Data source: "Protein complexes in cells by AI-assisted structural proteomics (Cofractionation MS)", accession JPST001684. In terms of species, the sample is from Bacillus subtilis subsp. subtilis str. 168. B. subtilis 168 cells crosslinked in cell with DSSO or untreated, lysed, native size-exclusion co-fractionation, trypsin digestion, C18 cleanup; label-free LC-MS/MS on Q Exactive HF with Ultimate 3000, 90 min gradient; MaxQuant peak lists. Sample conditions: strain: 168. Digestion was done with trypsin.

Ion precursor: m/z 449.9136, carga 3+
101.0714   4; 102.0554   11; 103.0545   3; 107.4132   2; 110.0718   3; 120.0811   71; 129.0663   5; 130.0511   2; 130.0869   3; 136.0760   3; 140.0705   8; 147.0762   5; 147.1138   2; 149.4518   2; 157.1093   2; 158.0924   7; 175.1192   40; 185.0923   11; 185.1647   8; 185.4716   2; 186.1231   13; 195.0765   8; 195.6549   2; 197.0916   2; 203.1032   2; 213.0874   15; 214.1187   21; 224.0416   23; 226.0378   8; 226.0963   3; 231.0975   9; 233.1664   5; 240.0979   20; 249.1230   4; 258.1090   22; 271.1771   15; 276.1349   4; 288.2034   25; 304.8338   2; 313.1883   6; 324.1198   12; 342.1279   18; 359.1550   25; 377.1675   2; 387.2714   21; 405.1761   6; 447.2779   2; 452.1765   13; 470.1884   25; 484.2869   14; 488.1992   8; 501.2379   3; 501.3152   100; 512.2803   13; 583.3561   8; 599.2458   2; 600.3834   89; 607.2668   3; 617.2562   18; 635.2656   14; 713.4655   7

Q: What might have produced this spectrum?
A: ETEQFIVNVLR [0.99]

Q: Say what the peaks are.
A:
mz,ion
101.0714,imm(Q)
102.0554,a1+
120.0811,imm(F)
157.1093,y1-H2O+
158.0924,y1-NH3+
175.1192,y1+
186.1231,VN-CO internal
203.1032,a2+
213.0874,b2-H2O+
214.1187,VN internal
231.0975,b2+
240.0979,EQ-H2O internal
258.1090,EQ internal
271.1771,y2-NH3+
276.1349,QF internal
288.2034,y2+
313.1883,VNV internal
342.1279,b3-H2O+
359.1550,TEQ internal
387.2714,y3+
405.1761,EQF internal
470.1884,b4-H2O+
484.2869,y4-NH3+
488.1992,b4+
501.3152,y4+
583.3561,y5-NH3+
600.3834,y5+
617.2562,b5-H2O+
635.2656,b5+
713.4655,y6+

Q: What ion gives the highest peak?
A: The signal at m/z 501.3152 corresponds to y4+, namely the last 4 residues (NVLR), charge 1+.

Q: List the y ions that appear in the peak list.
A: y1, y2, y3, y4, y5 and y6.

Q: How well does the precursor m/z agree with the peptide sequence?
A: Taking 449.9137 as the calculated m/z, the error equals -0.3 ppm.